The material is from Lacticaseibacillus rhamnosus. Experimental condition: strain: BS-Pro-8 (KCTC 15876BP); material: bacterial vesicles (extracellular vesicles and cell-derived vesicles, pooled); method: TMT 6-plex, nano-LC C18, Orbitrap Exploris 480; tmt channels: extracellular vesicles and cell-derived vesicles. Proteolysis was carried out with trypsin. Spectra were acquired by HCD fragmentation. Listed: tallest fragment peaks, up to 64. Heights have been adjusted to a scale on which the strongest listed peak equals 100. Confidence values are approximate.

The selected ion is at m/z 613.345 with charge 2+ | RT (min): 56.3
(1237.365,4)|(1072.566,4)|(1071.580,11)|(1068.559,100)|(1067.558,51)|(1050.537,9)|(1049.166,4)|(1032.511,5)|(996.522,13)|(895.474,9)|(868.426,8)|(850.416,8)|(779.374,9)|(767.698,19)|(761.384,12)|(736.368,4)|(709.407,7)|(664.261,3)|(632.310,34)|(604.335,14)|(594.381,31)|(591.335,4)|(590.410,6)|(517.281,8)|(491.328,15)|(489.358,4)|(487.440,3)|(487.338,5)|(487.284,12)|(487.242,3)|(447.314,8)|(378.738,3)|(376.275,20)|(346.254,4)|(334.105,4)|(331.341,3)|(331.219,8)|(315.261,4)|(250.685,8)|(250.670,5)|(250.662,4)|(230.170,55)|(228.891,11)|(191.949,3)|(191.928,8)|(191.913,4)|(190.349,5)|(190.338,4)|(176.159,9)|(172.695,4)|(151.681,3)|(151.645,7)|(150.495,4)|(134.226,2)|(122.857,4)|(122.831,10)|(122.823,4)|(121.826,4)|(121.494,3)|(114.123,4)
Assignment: [TMT6plex]-TGEDFAK[TMT6plex]
Assignment confidence: 0.95
Also possible: none close
Molecular formula: C49[13C]8H90N10[15N]2O17 | Calculated monoisotopic mass: 1224.6756 Da | Explained intensity: 33% | Cleavages seen: 5 of 6 | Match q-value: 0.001 | Protein: Peptide ABC transporter substrate-binding protein (BWR10_00980, A0A0E3CQF7) | Protein positions: 343-349 | Residues whose order the peaks leave open: G2-E3
Fragment matches:
230.170: whole tag
331.219: b1
376.275: y1
447.314: y2
517.281: b3
594.381: y3
604.335: precursor-H2O^2+
632.310: b4
709.407: y4
779.374: b5
850.416: b6
895.474: y6